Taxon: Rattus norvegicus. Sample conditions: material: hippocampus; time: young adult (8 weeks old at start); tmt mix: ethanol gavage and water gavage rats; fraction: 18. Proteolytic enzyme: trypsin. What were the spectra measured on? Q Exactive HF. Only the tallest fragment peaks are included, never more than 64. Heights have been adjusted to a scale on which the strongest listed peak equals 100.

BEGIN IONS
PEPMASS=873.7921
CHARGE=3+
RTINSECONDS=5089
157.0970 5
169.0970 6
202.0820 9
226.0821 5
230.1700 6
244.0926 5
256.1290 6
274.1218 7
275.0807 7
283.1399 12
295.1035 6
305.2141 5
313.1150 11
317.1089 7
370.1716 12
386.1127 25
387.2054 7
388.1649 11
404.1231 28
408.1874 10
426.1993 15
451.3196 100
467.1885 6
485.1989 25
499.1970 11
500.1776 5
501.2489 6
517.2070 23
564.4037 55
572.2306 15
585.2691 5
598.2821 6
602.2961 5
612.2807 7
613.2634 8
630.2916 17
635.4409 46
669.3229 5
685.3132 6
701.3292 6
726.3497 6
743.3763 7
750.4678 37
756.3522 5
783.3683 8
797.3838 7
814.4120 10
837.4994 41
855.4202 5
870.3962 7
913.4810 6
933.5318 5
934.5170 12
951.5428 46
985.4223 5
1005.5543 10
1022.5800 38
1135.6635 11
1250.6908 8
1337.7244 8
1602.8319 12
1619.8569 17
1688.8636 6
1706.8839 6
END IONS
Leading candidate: ENC[+57.0215]LILAVSPANSDLANSDALK[+304.2071]
Certainty: secure
Not ruled out: n/a
Calculated mass: 2618.3546 Da
Precursor mass error: -0.1 ppm
Explained intensity: 86%
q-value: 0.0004
Species: Rattus norvegicus
Precursor neutral mass: 2618.354 Da
Ions assigned: 169.0970 [PA internal], 202.0820 [NS internal], 226.0821 [b2-18], 244.0926 [b2], 256.1290 [SPA internal], 274.1218 [C[+57.0215]L internal], 275.0807 [NC[+57.0215] internal], 283.1399 [PAN internal], 305.2141 [intact tag], 317.1089 [NSD internal], 370.1716 [SPAN internal], 386.1127 [b3-18], 387.2054 [C[+57.0215]LI internal], 388.1649 [NC[+57.0215]L internal], 404.1231 [b3], 451.3196 [y1], 485.1989 [PANSD internal], 499.1970 [b4-18], 500.1776 [b4-17], 501.2489 [NC[+57.0215]LI internal], 517.2070 [b4], 564.4037 [y2], 598.2821 [PANSDL internal], 602.2961 [a5], 612.2807 [b5-18], 613.2634 [b5-17], 630.2916 [b5], 635.4409 [y3], 726.3497 [b6-17], 743.3763 [b6], 750.4678 [y4], 797.3838 [b7-17], 814.4120 [b7], 837.4994 [y5], 913.4810 [b8], 933.5318 [y6-18], 934.5170 [y6-17], 951.5428 [y6], 1005.5543 [y7-17], 1022.5800 [y7], 1135.6635 [y8], 1250.6908 [y9], 1337.7244 [y10], 1602.8319 [y13-17], 1619.8569 [y13], 1688.8636 [y14-18], 1706.8839 [y14]